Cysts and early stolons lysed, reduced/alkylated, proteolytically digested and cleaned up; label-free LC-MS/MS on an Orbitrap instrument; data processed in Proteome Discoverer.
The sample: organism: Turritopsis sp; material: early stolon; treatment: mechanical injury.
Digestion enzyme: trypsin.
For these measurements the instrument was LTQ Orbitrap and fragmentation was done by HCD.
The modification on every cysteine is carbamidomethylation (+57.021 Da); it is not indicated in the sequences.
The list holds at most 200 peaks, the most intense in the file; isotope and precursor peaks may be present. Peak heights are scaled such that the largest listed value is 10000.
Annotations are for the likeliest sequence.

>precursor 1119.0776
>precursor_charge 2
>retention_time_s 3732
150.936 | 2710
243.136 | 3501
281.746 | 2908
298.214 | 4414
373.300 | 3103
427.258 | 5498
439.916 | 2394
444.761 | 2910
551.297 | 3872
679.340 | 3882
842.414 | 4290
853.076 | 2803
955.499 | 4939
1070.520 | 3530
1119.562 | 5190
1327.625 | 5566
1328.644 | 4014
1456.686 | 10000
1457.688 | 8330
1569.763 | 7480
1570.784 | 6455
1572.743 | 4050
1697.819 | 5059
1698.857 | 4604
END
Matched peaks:
  1456.686 y11
  1457.688 y11 13C
  1569.763 y12
  1327.625 y10
  427.258 b4
  1697.819 y13
  955.499 y7
  298.214 b3
  842.414 y6
  679.340 y5
  551.297 y4
  1070.520 y8
  243.136 internal LE
Possible sequences:
- ALLELQLEQEDLYQTFQR [firm, 99%]
Modifications: none | Molecular formula: C100H157N25O33 | Calculated mass: 2236.1376 Da | Precursor error: +1.4 ppm | Matched intensity: 63% | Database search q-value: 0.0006 | Precursor neutral mass: 2236.141 Da | Order not fixed by the main ion series: A1-L3, Q9-E10, T15-R18